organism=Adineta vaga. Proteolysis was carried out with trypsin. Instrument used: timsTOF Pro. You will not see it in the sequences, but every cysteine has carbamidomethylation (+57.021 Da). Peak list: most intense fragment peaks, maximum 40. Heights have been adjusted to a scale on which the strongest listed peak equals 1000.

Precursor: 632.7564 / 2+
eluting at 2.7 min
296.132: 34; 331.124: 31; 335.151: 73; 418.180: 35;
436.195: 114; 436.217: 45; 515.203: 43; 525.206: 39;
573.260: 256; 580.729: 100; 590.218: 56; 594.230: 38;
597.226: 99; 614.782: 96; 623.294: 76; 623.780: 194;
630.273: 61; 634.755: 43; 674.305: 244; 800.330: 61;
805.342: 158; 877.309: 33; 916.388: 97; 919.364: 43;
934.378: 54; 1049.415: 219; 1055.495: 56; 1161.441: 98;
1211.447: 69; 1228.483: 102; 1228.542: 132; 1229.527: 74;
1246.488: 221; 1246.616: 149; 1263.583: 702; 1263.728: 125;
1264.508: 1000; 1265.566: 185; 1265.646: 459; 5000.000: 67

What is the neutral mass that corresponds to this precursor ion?
Computed: 1263.498 Da. Method: (m/z − 1.00728) × 2.

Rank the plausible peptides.
SQDEMTHTCR - 0.99

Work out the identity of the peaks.
m/z 331.124: b3
m/z 335.151: y2
m/z 418.180: y3-H2O
m/z 436.195: y3
m/z 525.206: y8 2+
m/z 573.260: y4
m/z 580.729: y9-NH3 2+
m/z 674.305: y5
m/z 805.342: y6
m/z 916.388: y7-H2O
m/z 934.378: y7
m/z 1049.415: y8
m/z 1264.508: prec

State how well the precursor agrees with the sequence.
Theory gives m/z 632.7559; the error is then +0.8 ppm.

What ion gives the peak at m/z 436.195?
Ion y3 is the peak at m/z 436.195: the last 3 residues (TCR), charge 1+.

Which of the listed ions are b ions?
b3.

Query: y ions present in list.
y2, y3, y4, y5, y6, y7 and y8.